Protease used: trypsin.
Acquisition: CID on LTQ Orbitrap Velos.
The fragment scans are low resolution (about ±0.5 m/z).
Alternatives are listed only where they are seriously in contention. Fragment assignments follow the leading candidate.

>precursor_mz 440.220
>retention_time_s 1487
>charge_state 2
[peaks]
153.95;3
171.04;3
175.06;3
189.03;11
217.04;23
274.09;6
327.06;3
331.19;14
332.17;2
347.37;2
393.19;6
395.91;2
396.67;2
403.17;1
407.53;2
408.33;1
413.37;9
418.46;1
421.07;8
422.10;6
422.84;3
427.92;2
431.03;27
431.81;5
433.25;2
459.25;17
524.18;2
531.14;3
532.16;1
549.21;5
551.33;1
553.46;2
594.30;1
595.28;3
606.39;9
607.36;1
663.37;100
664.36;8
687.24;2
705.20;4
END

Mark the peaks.
175.06 -> y1 | 189.03 -> a2 | 217.04 -> b2 | 331.19 -> y3 | 393.19 -> a4 | 396.67 -> y7^2 | 421.07 -> b4 | 431.03 -> prec-H2O^2 | 459.25 -> y4 | 531.14 -> b5-H2O | 549.21 -> b5 | 606.39 -> y5 | 607.36 -> y5 13C | 663.37 -> y6 | 664.36 -> y6 13C | 705.20 -> b7

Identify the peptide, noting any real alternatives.
SEGFQGVR (99%)

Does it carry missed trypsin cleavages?
No missed sites.